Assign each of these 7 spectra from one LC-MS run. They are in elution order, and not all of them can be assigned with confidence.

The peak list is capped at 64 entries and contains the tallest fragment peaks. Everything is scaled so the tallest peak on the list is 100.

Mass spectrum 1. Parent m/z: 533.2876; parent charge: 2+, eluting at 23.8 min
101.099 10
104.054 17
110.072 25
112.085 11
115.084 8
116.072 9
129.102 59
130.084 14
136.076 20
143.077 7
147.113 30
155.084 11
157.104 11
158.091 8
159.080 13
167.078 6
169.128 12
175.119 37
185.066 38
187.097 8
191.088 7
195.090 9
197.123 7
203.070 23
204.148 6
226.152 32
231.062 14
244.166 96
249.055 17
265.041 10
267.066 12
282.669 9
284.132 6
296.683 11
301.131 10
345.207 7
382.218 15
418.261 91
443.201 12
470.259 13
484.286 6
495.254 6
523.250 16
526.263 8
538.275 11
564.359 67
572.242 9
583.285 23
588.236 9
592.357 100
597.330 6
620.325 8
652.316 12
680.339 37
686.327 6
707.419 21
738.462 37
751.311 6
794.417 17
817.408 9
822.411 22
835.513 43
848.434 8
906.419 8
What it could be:
1) DDPGARPIPK (0.65)
What each peak is: y1-H2O (129.102), y1-NH3 (130.084), y1 (147.113), b2 (231.062), y2 (244.166), internal PGAR (382.218), y8²⁺ (418.261), internal PGARPI (592.357), y7 (738.462), a8 (794.417), b8 (822.411), y8 (835.513)

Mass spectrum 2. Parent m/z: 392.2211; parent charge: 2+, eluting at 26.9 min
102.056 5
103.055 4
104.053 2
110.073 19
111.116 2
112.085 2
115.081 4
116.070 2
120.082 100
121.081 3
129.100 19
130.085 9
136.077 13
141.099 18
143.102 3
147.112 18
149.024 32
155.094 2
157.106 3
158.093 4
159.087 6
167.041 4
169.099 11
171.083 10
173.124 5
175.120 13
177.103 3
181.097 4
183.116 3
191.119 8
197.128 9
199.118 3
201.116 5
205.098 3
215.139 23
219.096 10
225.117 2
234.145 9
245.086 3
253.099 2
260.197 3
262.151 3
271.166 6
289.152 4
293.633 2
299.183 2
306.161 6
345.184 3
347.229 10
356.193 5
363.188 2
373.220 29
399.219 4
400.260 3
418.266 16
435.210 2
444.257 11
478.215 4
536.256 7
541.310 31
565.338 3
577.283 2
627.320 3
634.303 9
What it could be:
1) ELPAPTR (0.80)
What each peak is: a1 (102.056), y1-NH3 (158.093), y1 (175.120), a2 (215.139), y5-H2O²⁺ (262.151), y3-NH3 (356.193), y3 (373.220), y4 (444.257), y5 (541.310)
Apparently also in the isolation window: FGVDESK/2 at m/z 391.19, with y1 (147.112), b2 (205.098), y2 (234.145), y3 (363.188), y4 (478.215), y5 (577.283), y6 (634.303)

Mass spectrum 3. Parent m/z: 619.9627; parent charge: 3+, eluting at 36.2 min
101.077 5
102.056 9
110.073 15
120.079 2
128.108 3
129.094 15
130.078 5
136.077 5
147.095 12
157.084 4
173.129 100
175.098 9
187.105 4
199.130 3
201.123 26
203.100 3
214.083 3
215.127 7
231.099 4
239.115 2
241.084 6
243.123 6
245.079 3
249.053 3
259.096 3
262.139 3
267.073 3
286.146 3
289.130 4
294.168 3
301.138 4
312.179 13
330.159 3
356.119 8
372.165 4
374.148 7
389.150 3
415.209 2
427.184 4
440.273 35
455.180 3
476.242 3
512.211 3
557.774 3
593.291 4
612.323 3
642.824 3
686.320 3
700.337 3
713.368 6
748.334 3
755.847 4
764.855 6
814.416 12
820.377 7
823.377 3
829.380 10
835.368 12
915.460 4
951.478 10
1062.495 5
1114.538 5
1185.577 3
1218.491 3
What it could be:
1) SLEEDVAYHTTGDHRK (0.99)
Mass error: +0.5 ppm | Share of listed intensity explained: 59%
What each peak is: imm E (102.056), imm H (110.073), imm Y (136.077), a2 (173.129), b2 (201.123), internal HT (239.115), internal HR (294.168), internal AYH (372.165), y3 (440.273), y8²⁺ (476.242), y9²⁺ (557.774), y10²⁺ (593.291), y5 (612.323), y11²⁺ (642.824), y12²⁺ (700.337), y6 (713.368), y13-H2O²⁺ (755.847), y13²⁺ (764.855), y7 (814.416), y14-H2O²⁺ (820.377), y14²⁺ (829.380), y8 (951.478), y9 (1114.538), y10 (1185.577)

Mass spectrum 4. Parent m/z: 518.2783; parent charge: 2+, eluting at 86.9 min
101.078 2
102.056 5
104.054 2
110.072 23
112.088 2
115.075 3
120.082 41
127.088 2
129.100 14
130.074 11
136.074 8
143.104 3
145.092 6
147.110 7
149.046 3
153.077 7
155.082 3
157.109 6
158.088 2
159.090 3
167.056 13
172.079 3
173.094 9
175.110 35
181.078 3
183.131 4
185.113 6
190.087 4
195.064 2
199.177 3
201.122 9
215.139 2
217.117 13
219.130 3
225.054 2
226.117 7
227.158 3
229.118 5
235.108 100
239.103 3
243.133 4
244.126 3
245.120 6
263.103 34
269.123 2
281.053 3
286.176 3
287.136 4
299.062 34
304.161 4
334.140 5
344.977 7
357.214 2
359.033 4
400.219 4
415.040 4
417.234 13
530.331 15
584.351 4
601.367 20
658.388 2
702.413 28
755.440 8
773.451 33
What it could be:
1) DFATAILER (0.80)
What each peak is: imm E (102.056), imm R-NH3 (112.088), imm F (120.082), internal AT-H2O (155.082), y1-H2O (157.109), internal AT (173.094), internal LE-CO (215.139), a2 (235.108), internal LE (243.133), b2 (263.103), internal TAI (286.176), y2-NH3 (287.136), y2 (304.161), b3 (334.140), internal ATAI (357.214), y3-NH3 (400.219), y4 (530.331), y5 (601.367), y6 (702.413), y7-H2O (755.440), y7 (773.451)

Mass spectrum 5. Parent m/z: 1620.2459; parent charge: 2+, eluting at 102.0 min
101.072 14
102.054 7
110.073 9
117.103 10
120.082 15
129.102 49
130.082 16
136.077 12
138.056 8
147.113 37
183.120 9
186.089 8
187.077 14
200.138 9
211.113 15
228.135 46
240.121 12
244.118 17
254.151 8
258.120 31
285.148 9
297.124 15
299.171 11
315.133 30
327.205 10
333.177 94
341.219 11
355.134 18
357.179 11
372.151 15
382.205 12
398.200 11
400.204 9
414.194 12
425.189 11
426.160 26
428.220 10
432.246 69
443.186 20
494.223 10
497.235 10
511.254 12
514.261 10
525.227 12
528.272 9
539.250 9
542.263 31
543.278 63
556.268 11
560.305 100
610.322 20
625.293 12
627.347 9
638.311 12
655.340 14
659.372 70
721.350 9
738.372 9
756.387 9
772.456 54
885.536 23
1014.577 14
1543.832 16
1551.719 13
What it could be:
1) VQENALTGTTTEM[Oxidation]DDASEANMELLVQVGEK (0.75)
2) VQENALTGTTTEMDDASEANM[Oxidation]ELLVQVGEK (0.15)
What each peak is (first sequence): imm Q (101.072), imm E (102.054), y1-H2O (129.102), y1 (147.113), internal NA (186.089), a2 (200.138), b2 (228.135), internal NAL (299.171), internal VQV (327.205), y3 (333.177), internal LVQ (341.219), b3 (357.179), internal QEN (372.151), y4 (432.246), internal QENA (443.186), a5 (514.261), b5-NH3 (525.227), b5 (542.263), y5-NH3 (543.278), y5 (560.305), a6 (627.347), b6-NH3 (638.311), b6 (655.340), y6 (659.372), b7-H2O (738.372), b7 (756.387), y7 (772.456), y8 (885.536), y9 (1014.577)

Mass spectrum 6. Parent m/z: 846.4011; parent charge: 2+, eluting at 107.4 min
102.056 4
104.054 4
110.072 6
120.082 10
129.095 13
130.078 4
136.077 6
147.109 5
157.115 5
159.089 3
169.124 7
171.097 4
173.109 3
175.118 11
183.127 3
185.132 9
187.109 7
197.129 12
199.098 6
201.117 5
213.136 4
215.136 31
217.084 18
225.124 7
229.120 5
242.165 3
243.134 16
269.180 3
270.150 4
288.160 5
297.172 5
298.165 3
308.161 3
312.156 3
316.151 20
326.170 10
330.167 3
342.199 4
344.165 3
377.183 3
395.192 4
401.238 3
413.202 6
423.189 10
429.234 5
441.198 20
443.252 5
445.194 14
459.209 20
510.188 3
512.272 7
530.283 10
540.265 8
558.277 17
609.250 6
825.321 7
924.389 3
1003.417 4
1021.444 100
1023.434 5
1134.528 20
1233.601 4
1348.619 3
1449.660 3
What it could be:
1) EIIDSVPISEVC[Methylthio]GER (0.85)
Mass error: -1.7 ppm | Share of listed intensity explained: 31%
What each peak is: a1 (102.056), y1 (175.118), a2 (215.136), b2-H2O (225.124), b2 (243.134), internal ISE-H2O (312.156), internal IDS (316.151), internal ISE (330.167), internal IIDS (429.234), y4 (510.188), a5 (530.283), b5-H2O (540.265), b5 (558.277), y5 (609.250), y7 (825.321), y10 (1134.528), y13 (1449.660)

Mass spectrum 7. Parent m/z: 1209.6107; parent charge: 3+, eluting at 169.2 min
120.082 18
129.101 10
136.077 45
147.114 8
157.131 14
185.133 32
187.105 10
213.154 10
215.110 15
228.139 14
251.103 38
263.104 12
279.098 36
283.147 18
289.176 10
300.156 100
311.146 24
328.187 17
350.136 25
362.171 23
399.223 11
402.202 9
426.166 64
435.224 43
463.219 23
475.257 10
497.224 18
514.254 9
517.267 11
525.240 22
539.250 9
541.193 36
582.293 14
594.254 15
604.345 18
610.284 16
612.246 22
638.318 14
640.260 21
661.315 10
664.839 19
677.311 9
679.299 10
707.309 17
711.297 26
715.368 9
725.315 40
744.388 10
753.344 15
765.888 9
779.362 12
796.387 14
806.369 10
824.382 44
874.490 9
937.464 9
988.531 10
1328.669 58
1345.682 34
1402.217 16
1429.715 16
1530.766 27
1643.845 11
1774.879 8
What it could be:
1) LADYFDVIGGTSTGGLLTAMITTPNENNRPFAAAK (0.90)
Mass error: +0.4 ppm | Share of listed intensity explained: 71%
What each peak is: imm F (120.082), y1-H2O (129.101), imm Y (136.077), y1 (147.114), a2 (157.131), internal DY-CO (251.103), internal FD (263.104), internal DY (279.098), b3 (300.156), internal DVI (328.187), internal ADY (350.136), internal FDV (362.171), internal DYF (426.166), a4 (435.224), b4 (463.219), internal FDVI (475.257), internal DYFD (541.193), a5 (582.293), y6 (604.345), b5 (610.284), y12²⁺ (664.839), b6-H2O (707.309), y13²⁺ (715.368), b6 (725.315), y14²⁺ (765.888), a7 (796.387), b7-H2O (806.369), b7 (824.382), y8 (874.490), b8 (937.464), y9 (988.531), y12 (1328.669), y27²⁺ (1345.682), y28²⁺ (1402.217), y13 (1429.715), y14 (1530.766), y15 (1643.845), y16 (1774.879)

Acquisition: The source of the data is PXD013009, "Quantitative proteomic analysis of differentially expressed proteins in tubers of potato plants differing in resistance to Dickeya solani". Origin (species): Solanum tuberosum. Sample details: material: tuber tissue. Proteolytic enzyme: trypsin. Note that the instrument was Q Exactive.